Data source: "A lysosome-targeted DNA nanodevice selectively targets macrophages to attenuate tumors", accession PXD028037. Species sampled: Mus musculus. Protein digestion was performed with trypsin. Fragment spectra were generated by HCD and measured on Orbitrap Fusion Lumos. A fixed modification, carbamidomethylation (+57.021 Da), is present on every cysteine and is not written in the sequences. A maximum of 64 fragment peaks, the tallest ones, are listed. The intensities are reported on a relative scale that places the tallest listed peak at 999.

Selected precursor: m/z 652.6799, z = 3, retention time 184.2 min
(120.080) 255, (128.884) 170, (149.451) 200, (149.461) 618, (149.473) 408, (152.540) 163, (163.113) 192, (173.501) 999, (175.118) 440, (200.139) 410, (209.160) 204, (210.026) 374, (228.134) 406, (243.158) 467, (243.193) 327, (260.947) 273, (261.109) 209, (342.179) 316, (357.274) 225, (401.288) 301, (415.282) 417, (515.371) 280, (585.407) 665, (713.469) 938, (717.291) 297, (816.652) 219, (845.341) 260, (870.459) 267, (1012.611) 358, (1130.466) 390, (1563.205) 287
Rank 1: NLDPCSSAVDALQALLLR
Posterior probability: 90%
Mods: only the fixed ones
Molecular formula: C83H142N24O28S
Calculated mass: 1955.0146 Da
Mass error: +1.7 ppm
Organism: Mus musculus
Neutral mass: 1955.018 Da
Order not fixed by the main ion series: N1-L2, D3-A8, D10-A11, A14-L15
Peak identities:
175.118 y1
401.288 y3
585.407 y5
713.469 y6
1012.611 y9
228.134 b2
845.341 b8
1130.466 b11
200.139 a2